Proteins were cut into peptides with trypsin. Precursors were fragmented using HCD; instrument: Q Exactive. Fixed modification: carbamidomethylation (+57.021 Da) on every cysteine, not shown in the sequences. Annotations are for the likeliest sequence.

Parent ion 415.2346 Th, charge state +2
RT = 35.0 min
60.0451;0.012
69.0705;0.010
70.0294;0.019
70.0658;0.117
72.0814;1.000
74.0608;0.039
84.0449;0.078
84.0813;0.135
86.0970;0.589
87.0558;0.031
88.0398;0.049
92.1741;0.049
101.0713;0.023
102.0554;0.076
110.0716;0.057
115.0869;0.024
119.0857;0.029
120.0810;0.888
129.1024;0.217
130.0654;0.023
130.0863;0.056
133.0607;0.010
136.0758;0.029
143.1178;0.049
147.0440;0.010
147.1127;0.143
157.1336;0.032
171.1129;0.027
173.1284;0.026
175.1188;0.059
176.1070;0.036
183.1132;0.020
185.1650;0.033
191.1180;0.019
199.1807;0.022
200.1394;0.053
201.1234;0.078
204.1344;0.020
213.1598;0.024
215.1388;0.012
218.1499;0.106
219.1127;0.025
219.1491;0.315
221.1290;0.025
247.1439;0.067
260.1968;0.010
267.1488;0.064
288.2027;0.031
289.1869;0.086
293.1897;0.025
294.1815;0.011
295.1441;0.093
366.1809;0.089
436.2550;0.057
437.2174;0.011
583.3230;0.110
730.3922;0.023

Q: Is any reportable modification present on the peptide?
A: Negative.

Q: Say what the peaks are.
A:
* 147.1127 = y1
* 218.1499 = y2
* 289.1869 = y3
* 436.2550 = y4
* 583.3230 = y5
* 730.3922 = y6
* 247.1439 = b2
* 129.1024 = y1-H2O
* 130.0863 = y1-NH3
* 200.1394 = y2-H2O
* 201.1234 = y2-NH3
* 219.1491 = a2
* 191.1180 = internal-FA-CO
* 219.1127 = internal-FA
* 267.1488 = internal-FF-CO
* 295.1441 = internal-FF
* 366.1809 = internal-FFA
* 437.2174 = internal-FFAA
* 72.0814 = immonium V
* 84.0813 = immonium K-NH3
* 120.0810 = immonium F

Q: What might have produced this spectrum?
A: VFFFAAK (confidence 0.99)